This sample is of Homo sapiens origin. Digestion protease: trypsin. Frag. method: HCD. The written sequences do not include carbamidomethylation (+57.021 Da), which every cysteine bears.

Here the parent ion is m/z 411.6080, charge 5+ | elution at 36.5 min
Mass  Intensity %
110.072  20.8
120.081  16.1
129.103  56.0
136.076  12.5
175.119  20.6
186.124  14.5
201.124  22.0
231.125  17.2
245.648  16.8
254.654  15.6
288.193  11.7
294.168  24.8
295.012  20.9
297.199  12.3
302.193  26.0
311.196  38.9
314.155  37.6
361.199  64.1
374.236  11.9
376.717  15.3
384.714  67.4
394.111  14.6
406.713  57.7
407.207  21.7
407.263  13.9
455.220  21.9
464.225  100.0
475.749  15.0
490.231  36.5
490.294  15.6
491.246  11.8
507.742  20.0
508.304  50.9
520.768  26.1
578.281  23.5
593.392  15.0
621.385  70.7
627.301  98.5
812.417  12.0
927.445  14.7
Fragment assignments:
175.119  y1 +R
361.199  y2 +W
627.301  y4 +HE
314.155  y4++
812.417  y6 +GK
406.713  y6++
927.445  y7 +D
464.225  y7++
520.768  y8++ +I
578.281  y9++ +D
294.168  b2 +RH
508.304  b4 +LT
254.654  b4++
621.385  b5 +I
311.196  b5++
376.717  b6++ +M
455.220  y7-H2O++
490.294  b4-H2O
245.648  b4-H2O++
302.193  b5-H2O++
593.392  a5
186.124  internal GK
394.111  internal MM[Oxidation]D
110.072  imm. H
Proposed sequence: RHLTIMM[Oxidation]DIDGKHEWR, probability 70%; else RHLTIM[Oxidation]MDIDGKHEWR, probability 30%
From protein: VIP36-like protein (LMAN2L, Q9H0V9) | Taxon: Homo sapiens | Observed mass: 2053.004 Da